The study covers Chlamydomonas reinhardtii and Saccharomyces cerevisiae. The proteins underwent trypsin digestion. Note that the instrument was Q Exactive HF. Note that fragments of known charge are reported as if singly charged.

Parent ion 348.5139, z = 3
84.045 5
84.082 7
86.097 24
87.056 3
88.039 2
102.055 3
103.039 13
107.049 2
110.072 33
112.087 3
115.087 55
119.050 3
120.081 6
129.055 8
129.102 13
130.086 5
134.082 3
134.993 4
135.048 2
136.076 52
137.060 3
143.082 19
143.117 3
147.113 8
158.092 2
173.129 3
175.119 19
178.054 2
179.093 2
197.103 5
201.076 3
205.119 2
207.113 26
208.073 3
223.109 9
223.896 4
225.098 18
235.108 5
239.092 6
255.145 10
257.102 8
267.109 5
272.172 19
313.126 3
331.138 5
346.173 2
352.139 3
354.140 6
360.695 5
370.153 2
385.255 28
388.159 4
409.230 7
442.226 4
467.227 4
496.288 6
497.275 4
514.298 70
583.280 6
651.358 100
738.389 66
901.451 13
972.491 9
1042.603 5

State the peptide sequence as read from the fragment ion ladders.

The precursor's neutral mass is 1042.520 Da, given m/z 348.5139 and charge 3+.

y ladder from the C-terminus, baseline water + proton = 19.018:
y1 175.119: +156.101 = R
y2 272.172: +97.053 = P
y3 385.255: +113.083 = L/I
y4 514.298: +129.043 = E
y5 651.358: +137.060 = H
y6 738.389: +87.031 = S
y7 901.451: +163.062 = Y
y8 972.491: +71.040 = A
Interval from the last y ion to the full peptide (MH+): 71.04 = A

This spectrum was matched to AAYSHELPR, which has a computed mass of 1042.520 Da. These steps cannot tell L from I.

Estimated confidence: firm, 99%
Labelled peaks:
ion	m/z
immonium E-H2O	84.045
immonium L/I	86.097
immonium E	102.055
immonium H	110.072
immonium R-NH3	112.087
a2+	115.087
immonium Y	136.076
b2+	143.082
y1-NH3+	158.092
y1+	175.119
internal-SH-CO	197.103
internal-AY-CO	207.113
internal-SH	225.098
internal-AY	235.108
y2-NH3+	255.145
internal-HE	267.109
y2+	272.172
internal-SHE	354.140
y6-H2O++	360.695
internal-YSH-H2O	370.153
y3+	385.255
internal-YSH	388.159
y7-H2O++	442.226
internal-SHEL	467.227
y4-H2O+	496.288
y4-NH3+	497.275
y4+	514.298
y5+	651.358
y6+	738.389
y7+	901.451
y8+	972.491